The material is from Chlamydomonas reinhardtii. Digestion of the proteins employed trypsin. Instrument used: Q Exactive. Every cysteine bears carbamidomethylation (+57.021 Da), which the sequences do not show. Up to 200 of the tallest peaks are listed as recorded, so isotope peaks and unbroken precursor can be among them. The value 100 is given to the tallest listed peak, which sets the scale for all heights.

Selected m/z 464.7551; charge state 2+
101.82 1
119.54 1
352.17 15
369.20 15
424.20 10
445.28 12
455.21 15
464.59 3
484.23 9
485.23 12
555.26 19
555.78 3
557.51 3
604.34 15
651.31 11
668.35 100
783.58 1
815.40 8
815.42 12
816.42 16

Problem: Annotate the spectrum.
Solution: y3 +GHR (369.20), y4 +D (484.23), y5 +A (555.26), y6 +L (668.35), y7 +F (815.42), b4 (445.28), y3-NH3 (352.17), y6-NH3 (651.31)

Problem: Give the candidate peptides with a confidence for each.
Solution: IFLADGHR
Conf.: almost certain, 99%

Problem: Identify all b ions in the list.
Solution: b4.

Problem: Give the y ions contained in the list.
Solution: y3, y4, y5, y6 and y7.

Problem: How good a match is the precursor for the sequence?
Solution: The calculated m/z is 464.7536, so the error is +3.2 ppm.

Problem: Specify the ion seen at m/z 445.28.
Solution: m/z 445.28: b4, the first 4 residues (IFLA), charge 1+.